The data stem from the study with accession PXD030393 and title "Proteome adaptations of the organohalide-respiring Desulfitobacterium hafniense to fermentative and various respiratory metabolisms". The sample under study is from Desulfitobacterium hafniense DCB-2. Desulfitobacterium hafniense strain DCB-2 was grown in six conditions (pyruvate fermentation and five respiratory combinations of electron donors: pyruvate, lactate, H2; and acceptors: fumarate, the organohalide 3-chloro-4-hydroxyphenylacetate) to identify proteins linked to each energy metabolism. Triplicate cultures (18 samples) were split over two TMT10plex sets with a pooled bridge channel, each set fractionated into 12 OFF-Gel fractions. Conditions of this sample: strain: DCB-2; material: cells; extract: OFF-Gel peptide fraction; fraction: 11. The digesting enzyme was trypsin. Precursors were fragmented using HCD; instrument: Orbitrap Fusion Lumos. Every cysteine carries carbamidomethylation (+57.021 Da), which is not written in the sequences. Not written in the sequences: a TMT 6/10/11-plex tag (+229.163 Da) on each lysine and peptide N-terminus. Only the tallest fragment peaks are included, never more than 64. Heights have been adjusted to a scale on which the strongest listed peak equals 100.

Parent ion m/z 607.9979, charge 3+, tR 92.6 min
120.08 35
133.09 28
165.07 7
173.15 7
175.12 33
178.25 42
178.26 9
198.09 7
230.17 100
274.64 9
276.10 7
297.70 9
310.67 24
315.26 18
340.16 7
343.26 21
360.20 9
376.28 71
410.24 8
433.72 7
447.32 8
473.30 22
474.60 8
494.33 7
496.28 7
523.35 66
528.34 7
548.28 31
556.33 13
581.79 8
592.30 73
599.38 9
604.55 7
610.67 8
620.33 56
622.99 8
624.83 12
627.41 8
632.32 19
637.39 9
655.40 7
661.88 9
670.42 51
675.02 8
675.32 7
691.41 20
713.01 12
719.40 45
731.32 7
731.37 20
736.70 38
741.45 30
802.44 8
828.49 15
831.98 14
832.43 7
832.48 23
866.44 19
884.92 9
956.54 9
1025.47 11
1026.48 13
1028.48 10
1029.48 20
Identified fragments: 376.28 y1 +K, 523.35 y2 +F, 670.42 y3 +F, 741.45 y4 +A, 828.49 y5 +S, 956.54 y6 +Q, 343.26 b1 +I, 620.33 b3 +NM[+31.9898], 719.40 b4 +V, 866.44 b5 +M[+15.9949], 731.37 y10-H2O²⁺, 802.44 b5-CH4SO, 315.26 a1, 691.41 a4, 120.08 imm(F), 230.17 tag ion
Best hit: INM[+31.9898]VM[+15.9949]QSAFFK (90%)
Elemental formula: C76[13C]8H134N16[15N]2O22S2
Error: +8.1 ppm
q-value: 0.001
Neutral mass: 1820.972 Da